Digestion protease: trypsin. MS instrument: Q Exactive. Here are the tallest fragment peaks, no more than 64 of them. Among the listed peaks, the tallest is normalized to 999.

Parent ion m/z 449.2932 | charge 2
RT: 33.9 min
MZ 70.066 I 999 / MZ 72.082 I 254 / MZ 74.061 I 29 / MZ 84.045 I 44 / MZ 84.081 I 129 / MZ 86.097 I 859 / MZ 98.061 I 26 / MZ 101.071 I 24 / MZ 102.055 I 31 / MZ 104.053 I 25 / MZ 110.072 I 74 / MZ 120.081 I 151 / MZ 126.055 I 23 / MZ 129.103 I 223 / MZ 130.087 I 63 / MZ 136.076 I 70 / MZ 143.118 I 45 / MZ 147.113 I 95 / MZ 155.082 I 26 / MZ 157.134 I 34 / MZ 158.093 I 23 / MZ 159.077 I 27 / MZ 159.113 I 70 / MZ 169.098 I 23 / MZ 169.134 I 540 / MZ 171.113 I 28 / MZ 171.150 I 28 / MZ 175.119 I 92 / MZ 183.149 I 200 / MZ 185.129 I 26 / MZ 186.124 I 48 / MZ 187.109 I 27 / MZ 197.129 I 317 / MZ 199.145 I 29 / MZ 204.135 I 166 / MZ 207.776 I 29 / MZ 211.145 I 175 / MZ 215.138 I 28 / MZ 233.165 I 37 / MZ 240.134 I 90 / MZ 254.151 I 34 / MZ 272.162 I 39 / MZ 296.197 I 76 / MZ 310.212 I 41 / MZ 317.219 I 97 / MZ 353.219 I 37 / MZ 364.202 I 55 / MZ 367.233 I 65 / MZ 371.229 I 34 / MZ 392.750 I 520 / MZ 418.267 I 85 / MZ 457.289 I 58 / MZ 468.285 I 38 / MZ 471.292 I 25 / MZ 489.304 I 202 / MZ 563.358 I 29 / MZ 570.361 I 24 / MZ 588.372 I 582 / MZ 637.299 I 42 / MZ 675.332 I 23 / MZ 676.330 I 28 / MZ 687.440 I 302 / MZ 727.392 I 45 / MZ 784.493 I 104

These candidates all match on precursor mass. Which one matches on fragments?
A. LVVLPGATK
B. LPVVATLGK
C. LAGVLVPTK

Choice B (LPVVATLGK).

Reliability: firm, 99%
Ion assignments: imm P (70.066) | imm V (72.082) | imm T (74.061) | imm K-NH3 (84.081) | imm L/I (86.097) | y1-H2O (129.103) | y1-NH3 (130.087) | int. VA-CO (143.118) | y1 (147.113) | int. PV-CO (169.134) | int. VA (171.113) | int. VV-CO (171.150) | a2 (183.149) | y2-H2O (186.124) | y2-NH3 (187.109) | int. PV (197.129) | int. VV (199.145) | y2 (204.135) | b2 (211.145) | int. TL (215.138) | int. VAT-H2O (254.151) | int. VAT (272.162) | int. PVV (296.197) | b3 (310.212) | y3 (317.219) | int. PVVA (367.233) | int. VVAT (371.229) | y8++ (392.750) | y4 (418.267) | int. PVVAT (468.285) | y5-H2O (471.292) | y5 (489.304) | b6-H2O (563.358) | y6-H2O (570.361) | y6 (588.372) | y7 (687.440) | y8 (784.493)